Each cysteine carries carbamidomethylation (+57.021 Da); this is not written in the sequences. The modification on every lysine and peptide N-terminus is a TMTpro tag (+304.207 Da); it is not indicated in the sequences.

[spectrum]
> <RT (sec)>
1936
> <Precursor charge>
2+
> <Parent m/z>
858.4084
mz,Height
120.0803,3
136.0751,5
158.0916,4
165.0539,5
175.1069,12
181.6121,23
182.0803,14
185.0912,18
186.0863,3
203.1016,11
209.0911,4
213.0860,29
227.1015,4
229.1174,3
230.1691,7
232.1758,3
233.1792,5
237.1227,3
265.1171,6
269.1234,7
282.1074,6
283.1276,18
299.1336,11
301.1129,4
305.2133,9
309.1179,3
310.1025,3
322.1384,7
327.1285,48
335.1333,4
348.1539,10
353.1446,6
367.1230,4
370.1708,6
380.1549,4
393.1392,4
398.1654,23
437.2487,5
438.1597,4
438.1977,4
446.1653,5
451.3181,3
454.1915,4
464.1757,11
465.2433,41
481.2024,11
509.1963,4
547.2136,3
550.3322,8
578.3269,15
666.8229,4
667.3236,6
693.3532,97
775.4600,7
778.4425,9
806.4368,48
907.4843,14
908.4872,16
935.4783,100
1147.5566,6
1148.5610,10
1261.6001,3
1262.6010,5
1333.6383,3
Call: CIDLEPDNATTY
How sure: 0.99
Other candidates: nothing close
PTMs: only the fixed ones | Elemental formula: C67[13C]7H115N15[15N]2O27S | Theoretical neutral mass: 1714.8045 Da | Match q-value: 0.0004 | Protein match: Mitochondrial import receptor subunit TOM70 (TOMM70, O94826) | Taxon: Homo sapiens | Specificity: one end was not made by the enzyme | Order not fixed by the main ion series: P6-D7, A9-T10
Fragment assignments:
  136.0751 Imm-Y
  158.0916 internal NA-CO
  175.1069 internal TT-CO
  182.0803 y1
  185.0912 internal PD-CO
  186.0863 internal NA
  203.1016 internal TT
  209.0911 internal EP-H2O
  213.0860 internal PD
  227.1015 internal EP
  229.1174 internal ID
  265.1171 y2-H2O
  283.1276 y2
  301.1129 internal DNA
  305.2133 tag ion
  327.1285 internal PDN
  398.1654 internal PDNA
  437.2487 a1
  465.2433 b1
  550.3322 a2
  578.3269 b2
  693.3532 b3
  778.4425 a4
  806.4368 b4
  907.4843 a5
  908.4872 a5 M+1
  935.4783 b5
  1147.5566 b7
  1261.6001 b8

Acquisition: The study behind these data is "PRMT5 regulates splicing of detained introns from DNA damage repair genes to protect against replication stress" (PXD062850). The sample is from Homo sapiens. Protease: trypsin. For these measurements the instrument was Orbitrap Eclipse and fragmentation was done by HCD.